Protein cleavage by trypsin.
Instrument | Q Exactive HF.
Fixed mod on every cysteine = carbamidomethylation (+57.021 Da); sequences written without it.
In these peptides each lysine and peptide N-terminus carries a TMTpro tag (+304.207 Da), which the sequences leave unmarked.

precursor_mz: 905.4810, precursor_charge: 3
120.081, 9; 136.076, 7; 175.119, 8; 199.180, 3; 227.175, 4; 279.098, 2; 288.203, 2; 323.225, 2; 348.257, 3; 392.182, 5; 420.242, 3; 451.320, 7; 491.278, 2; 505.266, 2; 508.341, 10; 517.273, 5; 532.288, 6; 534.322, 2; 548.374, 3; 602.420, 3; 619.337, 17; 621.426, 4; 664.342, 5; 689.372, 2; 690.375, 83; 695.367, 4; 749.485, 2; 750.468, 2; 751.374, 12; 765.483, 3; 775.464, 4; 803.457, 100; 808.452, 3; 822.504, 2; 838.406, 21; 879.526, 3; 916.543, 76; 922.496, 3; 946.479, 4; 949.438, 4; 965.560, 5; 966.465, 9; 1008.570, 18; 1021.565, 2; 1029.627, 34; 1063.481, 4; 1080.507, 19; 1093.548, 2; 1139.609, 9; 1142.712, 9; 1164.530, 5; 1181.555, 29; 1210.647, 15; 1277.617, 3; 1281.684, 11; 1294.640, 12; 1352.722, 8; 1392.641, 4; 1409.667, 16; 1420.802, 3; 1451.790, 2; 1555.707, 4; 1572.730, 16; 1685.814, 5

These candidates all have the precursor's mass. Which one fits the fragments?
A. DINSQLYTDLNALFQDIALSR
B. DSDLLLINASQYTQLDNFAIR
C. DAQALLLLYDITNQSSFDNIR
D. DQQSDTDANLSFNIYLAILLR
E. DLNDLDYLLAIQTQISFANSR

C; DAQALLLLYDITNQSSFDNIR. The matched b and y ions number 2 for A, 3 for B, 22 for C, 5 for D and 2 for E.

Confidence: very strong, 99%
Ions assigned: b5 at 803.457, b4 at 690.375, b6 at 916.543, b7 at 1029.627, y10 at 1181.555, y7 at 838.406, y9 at 1080.507, b3 at 619.337, y13 at 1572.730, y12 at 1409.667, y6 at 751.374, y11 at 1294.640, y8 at 966.465, b8 at 1142.712, immonium F at 120.081, y1 at 175.119, immonium Y at 136.076, y14 at 1685.814, y4 at 517.273, y10-NH3 at 1164.530, y5 at 664.342, LYD internal at 392.182, y12-NH3 at 1392.641, y13-NH3 at 1555.707, y8-NH3 at 949.438, LL internal at 227.175, a5 at 775.464, y9-NH3 at 1063.481, b10 at 1420.802, LL-CO internal at 199.180, b1 at 420.242, y11-NH3 at 1277.617, b2 at 491.278, y2 at 288.203, YD internal at 279.098, LLYD internal at 505.266
Another precursor seems to contribute: ALIYGGEMAAAVAEVSEQLGK (3+), giving y1 at 451.320, y2 at 508.341, b3 at 602.420, y3 at 621.426, y4 at 749.485, b4 at 765.483, b5 at 822.504, b6 at 879.526, y6 at 965.560, b7 at 1008.570, b8 at 1139.609, b9 at 1210.647, b10 at 1281.684, b11 at 1352.722, b12 at 1451.790